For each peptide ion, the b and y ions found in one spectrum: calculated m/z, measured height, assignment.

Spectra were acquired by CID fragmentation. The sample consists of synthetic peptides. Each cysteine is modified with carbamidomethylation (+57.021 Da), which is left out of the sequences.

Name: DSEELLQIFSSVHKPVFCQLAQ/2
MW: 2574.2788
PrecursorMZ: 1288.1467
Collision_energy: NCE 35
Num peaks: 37
459.256 6 y4
461.151 6 b4
574.235 24 b5
619.287 7 y5
687.320 38 b6
707.369 1 y12++
743.365 2 b13++
766.355 8 y6
807.412 1 b14++
815.378 28 b7
824.419 1 y14++
865.424 2 y7
880.961 3 y15++
905.473 1 b16++
928.462 63 b8
962.476 85 y8
979.007 1 b17++
1001.533 9 y17++
1075.531 31 b9
1090.571 72 y9
1123.052 24 b19++
1162.563 22 b10
1187.117 3 y20++
1227.630 78 y10
1249.595 5 b11
1326.699 23 y11
1348.663 3 b12
1413.731 40 y12
1485.722 48 b13
1500.763 63 y13
1613.817 100 b14
1647.831 87 y14
1710.870 1 b15
1760.915 36 y15
1809.938 31 b16
1888.974 14 y16
1957.007 17 b17

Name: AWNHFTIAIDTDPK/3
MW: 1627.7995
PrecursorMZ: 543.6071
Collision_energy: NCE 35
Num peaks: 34
180.100 1 y3++
244.166 33 y2
255.116 4 b4++
258.124 4 b2
288.137 3 y5++
344.679 12 y6++
359.193 5 y3
372.167 4 b3
379.174 4 b6++
380.198 19 y7++
435.716 19 b7++
436.740 25 y8++
471.235 100 b8++
487.264 29 y9++
509.226 17 b4
527.777 76 b9++
560.798 10 y10++
575.267 72 y5
585.291 21 b10++
629.327 12 y11++
635.814 19 b11++
656.294 11 b5
686.349 13 y12++
688.351 56 y6
693.328 47 b12++
757.342 20 b6
759.388 41 y7
779.388 10 y13++
870.426 23 b7
872.472 12 y8
941.463 28 b8
973.520 2 y9
1054.547 6 b9
1120.589 1 y10

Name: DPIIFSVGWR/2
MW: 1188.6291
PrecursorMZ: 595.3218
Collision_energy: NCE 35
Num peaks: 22
175.119 1 y1
213.087 2 b2
302.664 1 y5++
326.171 35 b3
361.198 9 y2
376.198 1 y6++
418.220 21 y3
432.740 1 y7++
439.255 35 b4
489.282 4 y8++
517.288 12 y4
537.808 4 y9++
586.324 26 b5
604.320 27 y5
673.356 7 b6
751.389 100 y6
772.424 5 b7
829.445 7 b8
864.473 43 y7
977.557 6 y8
1015.525 3 b9
1074.609 1 y9

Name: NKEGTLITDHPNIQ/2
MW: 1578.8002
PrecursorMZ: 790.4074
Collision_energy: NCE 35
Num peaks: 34
243.145 5 b2
260.160 4 y2
372.188 10 b3
374.203 2 y3
429.209 2 b4
429.240 2 b8++
469.241 1 y8++
471.256 50 y4
525.783 1 y9++
530.257 7 b5
555.283 2 b10++
576.306 1 y10++
603.809 2 b11++
608.315 27 y5
643.341 23 b6
660.831 31 b12++
669.338 1 y12++
717.373 100 b13++
723.342 17 y6
733.386 15 y13++
756.425 49 b7
824.390 73 y7
857.473 11 b8
937.474 50 y8
972.500 43 b9
1050.558 27 y9
1109.559 69 b10
1151.605 6 y10
1206.611 2 b11
1208.627 43 y11
1320.654 11 b12
1337.670 36 y12
1433.738 4 b13
1465.765 1 y13

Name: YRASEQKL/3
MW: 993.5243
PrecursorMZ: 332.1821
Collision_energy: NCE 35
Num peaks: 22
132.102 5 y1
160.589 1 b2++
194.631 3 y3++
196.108 2 b3++
239.624 23 b4++
259.153 3 y4++
260.197 9 y2
302.669 15 y5++
304.145 45 b5++
320.172 100 b2
338.187 1 y6++
368.175 4 b6++
388.255 39 y3
391.209 16 b3
416.238 16 y7++
432.222 17 b7++
478.241 12 b4
517.298 15 y4
604.330 2 y5
607.283 4 b5
675.367 1 y6
735.342 2 b6

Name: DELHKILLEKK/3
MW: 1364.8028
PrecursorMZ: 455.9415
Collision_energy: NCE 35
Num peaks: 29
138.108 2 y2++
147.113 34 y1
245.077 31 b2
248.114 3 b4++
259.171 3 y4++
275.208 16 y2
312.161 12 b5++
315.713 11 y5++
358.161 24 b3
368.703 50 b6++
372.255 19 y6++
404.250 15 y3
425.245 27 b7++
436.302 79 y7++
481.787 20 b8++
495.220 11 b4
504.832 24 y8++
517.334 33 y4
546.308 37 b9++
561.374 100 y9++
610.356 50 b10++
623.315 20 b5
630.419 24 y5
736.399 20 b6
743.503 8 y6
849.483 5 b7
871.598 4 y7
962.567 2 b8
1091.609 1 b9

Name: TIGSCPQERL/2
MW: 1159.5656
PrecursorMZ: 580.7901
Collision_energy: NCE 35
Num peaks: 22
215.139 14 b2
272.160 3 b3
288.203 5 y2
321.682 1 y5++
359.193 3 b4
401.697 8 y6++
417.246 4 y3
445.213 2 y7++
473.724 34 y8++
515.243 14 b9++
519.223 12 b5
530.266 6 y9++
545.304 2 y4
616.276 1 b6
642.357 81 y5
744.334 1 b7
802.388 23 y6
873.377 2 b8
889.420 9 y7
946.441 100 y8
1029.478 1 b9
1059.525 1 y9

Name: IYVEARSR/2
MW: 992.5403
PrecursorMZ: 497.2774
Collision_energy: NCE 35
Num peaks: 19
175.119 17 y1
245.148 72 y4++
262.151 20 y2
277.155 100 b2
309.670 9 y5++
359.204 63 y6++
366.706 1 b6++
376.223 20 b3
410.222 5 b7++
418.252 8 y3
440.735 91 y7++
489.289 80 y4
505.266 4 b4
576.303 6 b5
618.332 50 y5
717.400 72 y6
732.404 21 b6
819.436 29 b7
880.464 12 y7

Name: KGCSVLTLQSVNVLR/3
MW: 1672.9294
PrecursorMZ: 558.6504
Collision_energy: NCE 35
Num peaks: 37
175.119 17 y1
186.124 6 b2
194.139 1 y3++
217.097 3 b4++
251.161 2 y4++
288.203 37 y2
300.695 5 y5++
323.173 3 b6++
344.211 8 y6++
346.154 2 b3
373.697 10 b7++
387.271 22 y3
408.240 22 y7++
430.239 29 b8++
494.268 47 b9++
501.314 60 y4
515.306 41 y9++
532.255 20 b5
537.784 59 b10++
587.318 21 b11++
600.383 51 y5
621.382 9 y11++
644.340 19 b12++
645.339 28 b6
687.415 100 y6
693.874 36 b13++
746.387 30 b7
750.416 45 b14++
773.424 29 y14++
815.473 36 y7
859.471 26 b8
928.557 3 y8
987.529 10 b9
1029.605 1 y9
1074.561 3 b10
1173.630 1 b11
1241.758 1 y11